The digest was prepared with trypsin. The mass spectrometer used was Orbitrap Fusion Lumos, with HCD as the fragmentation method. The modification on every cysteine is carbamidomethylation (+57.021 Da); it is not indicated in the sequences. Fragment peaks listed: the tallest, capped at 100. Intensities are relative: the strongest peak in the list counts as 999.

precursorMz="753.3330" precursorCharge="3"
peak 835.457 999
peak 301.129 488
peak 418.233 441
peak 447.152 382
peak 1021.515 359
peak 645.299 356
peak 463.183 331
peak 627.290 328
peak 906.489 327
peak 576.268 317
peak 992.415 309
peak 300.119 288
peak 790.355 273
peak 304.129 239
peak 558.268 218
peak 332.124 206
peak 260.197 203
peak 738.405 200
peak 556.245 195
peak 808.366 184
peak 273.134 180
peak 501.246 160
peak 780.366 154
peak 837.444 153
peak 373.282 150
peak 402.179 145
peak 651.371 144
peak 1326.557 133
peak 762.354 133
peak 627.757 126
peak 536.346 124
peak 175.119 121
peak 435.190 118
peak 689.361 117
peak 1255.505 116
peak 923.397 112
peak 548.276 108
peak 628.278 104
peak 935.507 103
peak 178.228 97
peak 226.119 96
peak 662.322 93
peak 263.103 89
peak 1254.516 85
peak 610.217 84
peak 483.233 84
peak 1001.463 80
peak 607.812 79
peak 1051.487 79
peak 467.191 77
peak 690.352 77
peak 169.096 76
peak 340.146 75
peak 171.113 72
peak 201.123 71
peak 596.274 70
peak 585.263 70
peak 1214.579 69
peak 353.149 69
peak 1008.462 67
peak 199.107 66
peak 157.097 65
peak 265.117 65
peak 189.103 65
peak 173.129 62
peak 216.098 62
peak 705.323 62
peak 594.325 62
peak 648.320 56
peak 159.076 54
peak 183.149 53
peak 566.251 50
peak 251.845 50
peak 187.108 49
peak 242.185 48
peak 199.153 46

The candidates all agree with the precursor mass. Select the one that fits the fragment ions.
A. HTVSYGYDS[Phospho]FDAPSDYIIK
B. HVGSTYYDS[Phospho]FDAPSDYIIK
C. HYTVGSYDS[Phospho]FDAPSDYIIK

HYTVGSYDS[Phospho]FDAPSDYIIK, labeled C. Count the b and y ions that match: 12 for A, 12 for B and 16 for C.

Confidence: confident, 99%
Matched peaks: y(7) (835.457) | b(2) (301.129) | y(7)++ (418.233) | y(9) (1021.515) | b(6) (645.299) | internal PSDY (463.183) | b(6)-H2O (627.290) | y(8) (906.489) | internal PSDYI (576.268) | b(9)-H3PO4 (992.415) | internal PSD (300.119) | b(7)-H2O (790.355) | b(5) (558.268) | y(2) (260.197) | y(6) (738.405) | b(7) (808.366) | a(2) (273.134) | b(4) (501.246) | a(7) (780.366) | y(3) (373.282) | b(3) (402.179) | y(5) (651.371) | b(11)-H3PO4++ (627.757) | y(4) (536.346) | b(8) (923.397) | internal FD (263.103) | b(11)-H3PO4 (1254.516) | b(4)-H2O (483.233) | internal AP (169.096) | internal TV (201.123) | internal VG (157.097) | internal YT (265.117) | internal TV-CO (173.129) | y(2)-H2O (242.185)